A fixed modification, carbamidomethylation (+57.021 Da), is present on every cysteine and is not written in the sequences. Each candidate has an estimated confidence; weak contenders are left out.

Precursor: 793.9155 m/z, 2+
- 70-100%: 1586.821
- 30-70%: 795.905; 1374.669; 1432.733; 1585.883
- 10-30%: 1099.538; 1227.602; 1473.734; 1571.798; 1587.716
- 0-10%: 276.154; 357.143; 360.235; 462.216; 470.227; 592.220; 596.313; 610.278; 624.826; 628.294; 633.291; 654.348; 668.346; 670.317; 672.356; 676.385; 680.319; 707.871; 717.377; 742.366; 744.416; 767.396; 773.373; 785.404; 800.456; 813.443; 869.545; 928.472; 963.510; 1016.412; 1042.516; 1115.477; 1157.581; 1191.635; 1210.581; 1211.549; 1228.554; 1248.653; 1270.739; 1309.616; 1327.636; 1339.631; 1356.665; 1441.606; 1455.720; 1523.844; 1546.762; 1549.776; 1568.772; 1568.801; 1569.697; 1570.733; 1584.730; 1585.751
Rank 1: IVFQGNDHSETVLK (prob. 99%)
Formula: C70H111N19O23
Cleavages seen: 10 of 13
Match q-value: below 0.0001
Peaks accounted for: b3+ (360.235), y6+ (676.385), precursor-NH3++ (785.404), y7+ (813.443), y8+ (928.472), y9+ (1042.516), y10+ (1099.538), y11-NH3+ (1210.581), b11-NH3+ (1211.549), y11+ (1227.602), b11+ (1228.554), b12-H2O+ (1309.616), b12+ (1327.636), y12-H2O+ (1356.665), y12+ (1374.669), y13-H2O+ (1455.720), y13+ (1473.734), precursor+ (1586.821)

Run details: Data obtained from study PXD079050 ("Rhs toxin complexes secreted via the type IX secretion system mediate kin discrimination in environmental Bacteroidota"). Material from Chryseobacterium nematophagum was analysed. Sample conditions: material: culture supernatant (secreted proteins); time: overnight culture; extract: TCA precipitation. enzyme=trypsin. The peptides were measured on timsTOF HT.